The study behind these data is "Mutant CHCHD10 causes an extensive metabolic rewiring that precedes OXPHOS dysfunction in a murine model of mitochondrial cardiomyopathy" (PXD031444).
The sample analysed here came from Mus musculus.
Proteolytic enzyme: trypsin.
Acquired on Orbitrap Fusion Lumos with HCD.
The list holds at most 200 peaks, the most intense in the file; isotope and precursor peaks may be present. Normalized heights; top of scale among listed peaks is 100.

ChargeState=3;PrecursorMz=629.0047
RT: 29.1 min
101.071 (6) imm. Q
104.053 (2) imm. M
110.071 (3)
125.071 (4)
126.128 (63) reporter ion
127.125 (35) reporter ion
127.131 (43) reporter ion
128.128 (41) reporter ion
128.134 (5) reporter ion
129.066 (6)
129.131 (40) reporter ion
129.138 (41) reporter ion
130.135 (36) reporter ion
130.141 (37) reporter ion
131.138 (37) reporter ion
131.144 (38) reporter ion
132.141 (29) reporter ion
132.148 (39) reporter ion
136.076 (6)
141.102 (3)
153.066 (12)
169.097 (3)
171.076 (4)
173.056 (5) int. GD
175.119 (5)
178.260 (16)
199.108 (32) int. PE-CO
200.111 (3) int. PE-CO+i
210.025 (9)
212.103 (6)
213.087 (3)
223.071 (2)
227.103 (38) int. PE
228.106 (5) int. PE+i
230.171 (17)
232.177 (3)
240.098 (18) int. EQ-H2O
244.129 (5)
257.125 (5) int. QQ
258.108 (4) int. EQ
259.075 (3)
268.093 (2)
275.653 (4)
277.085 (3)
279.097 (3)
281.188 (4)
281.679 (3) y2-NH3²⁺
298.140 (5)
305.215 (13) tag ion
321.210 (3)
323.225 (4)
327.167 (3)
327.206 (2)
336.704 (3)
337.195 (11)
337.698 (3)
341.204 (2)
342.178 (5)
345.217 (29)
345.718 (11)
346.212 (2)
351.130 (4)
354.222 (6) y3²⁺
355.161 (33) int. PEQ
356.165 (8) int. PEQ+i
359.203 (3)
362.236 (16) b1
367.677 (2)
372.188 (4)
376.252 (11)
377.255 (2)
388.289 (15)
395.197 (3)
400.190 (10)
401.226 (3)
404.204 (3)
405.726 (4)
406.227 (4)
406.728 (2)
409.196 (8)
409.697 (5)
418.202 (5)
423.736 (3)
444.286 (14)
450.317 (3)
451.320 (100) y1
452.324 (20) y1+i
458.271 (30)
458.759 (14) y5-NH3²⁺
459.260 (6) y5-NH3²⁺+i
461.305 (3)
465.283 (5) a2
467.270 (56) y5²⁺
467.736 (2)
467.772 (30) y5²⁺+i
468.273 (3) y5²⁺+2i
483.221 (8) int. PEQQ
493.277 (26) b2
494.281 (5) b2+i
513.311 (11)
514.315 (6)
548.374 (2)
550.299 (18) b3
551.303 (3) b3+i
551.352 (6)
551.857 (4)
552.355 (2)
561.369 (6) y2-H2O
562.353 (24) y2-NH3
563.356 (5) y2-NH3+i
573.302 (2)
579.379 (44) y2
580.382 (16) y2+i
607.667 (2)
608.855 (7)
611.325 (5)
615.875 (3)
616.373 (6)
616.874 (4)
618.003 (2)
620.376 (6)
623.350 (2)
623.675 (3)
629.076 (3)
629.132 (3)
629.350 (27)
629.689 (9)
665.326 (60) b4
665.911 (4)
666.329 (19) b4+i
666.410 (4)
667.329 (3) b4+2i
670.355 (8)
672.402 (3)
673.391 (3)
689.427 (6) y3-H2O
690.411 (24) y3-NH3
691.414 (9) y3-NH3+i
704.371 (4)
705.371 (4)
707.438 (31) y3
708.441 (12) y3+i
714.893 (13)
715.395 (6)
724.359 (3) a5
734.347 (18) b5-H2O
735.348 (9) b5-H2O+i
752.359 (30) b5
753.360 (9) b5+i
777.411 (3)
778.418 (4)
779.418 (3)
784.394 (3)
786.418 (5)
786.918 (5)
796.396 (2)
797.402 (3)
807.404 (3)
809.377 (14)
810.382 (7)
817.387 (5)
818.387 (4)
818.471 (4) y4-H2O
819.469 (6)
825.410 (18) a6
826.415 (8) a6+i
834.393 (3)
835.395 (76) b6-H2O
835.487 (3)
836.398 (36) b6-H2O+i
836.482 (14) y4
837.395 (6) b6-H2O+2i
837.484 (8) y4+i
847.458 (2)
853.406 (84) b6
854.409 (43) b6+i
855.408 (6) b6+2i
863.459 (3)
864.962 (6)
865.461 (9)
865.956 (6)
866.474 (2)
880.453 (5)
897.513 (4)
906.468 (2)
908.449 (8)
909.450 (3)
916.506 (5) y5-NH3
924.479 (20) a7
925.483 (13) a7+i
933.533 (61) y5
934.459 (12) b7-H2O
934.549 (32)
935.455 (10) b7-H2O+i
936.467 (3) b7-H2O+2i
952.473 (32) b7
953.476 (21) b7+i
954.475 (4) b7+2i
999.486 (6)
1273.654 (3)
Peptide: [TMTpro]-GMGDSTVPEQQK[TMTpro]
Chance of being right: 99%
Calculated mass: 1883.9908 Da; Mass error: +0.8 ppm; Matched intensity: 73%; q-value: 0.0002; Protein: Carnitine O-acetyltransferase (Crat, P47934); Residues: 481-492; Taxon: Mus musculus; Neutral mass: 1883.992 Da